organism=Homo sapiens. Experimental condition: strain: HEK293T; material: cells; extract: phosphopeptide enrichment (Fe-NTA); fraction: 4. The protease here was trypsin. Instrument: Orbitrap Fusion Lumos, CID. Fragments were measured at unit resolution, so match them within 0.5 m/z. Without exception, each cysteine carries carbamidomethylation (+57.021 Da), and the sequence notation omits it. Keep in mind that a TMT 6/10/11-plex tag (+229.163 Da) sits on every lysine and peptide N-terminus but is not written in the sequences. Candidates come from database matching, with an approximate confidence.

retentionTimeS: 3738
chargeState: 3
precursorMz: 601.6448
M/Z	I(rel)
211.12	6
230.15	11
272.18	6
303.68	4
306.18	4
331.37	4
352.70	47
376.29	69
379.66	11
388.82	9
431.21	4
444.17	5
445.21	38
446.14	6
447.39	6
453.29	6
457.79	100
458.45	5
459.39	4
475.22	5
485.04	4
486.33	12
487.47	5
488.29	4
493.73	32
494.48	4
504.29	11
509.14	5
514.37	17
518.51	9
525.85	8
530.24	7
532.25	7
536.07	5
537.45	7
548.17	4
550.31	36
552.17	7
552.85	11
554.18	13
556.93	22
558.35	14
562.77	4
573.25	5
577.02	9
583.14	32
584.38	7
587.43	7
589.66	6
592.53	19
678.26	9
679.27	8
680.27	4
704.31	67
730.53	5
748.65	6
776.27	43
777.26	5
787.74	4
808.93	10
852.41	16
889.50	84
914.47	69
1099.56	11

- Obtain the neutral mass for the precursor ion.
  The expression (m/z − 1.00728) × 3 evaluates to 1801.913 Da.

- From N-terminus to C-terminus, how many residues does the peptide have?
  Its length is 14 residues.

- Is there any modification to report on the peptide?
  Yes, the peptide bears phosphorylation on S12.

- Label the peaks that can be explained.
  y2+ +PR 272.18; y6+ 704.31; y6++ 352.70; y8+ +PL 914.47; y8++ 457.79; y9++ +I 514.37; b1+ +T 331.37; b2++ +Q 230.15; b5+ +STE 776.27; b5++ 388.82; b6+ +I 889.50; b6++ 445.21; b7++ +P 493.73; b8+ +L 1099.56; b8++ 550.31; y6-H3PO4++ 303.68; a2+ 431.21; b5+ isotope 777.26

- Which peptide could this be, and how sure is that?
  TQSTEIPLPPAS[+79.9663]PR - 0.99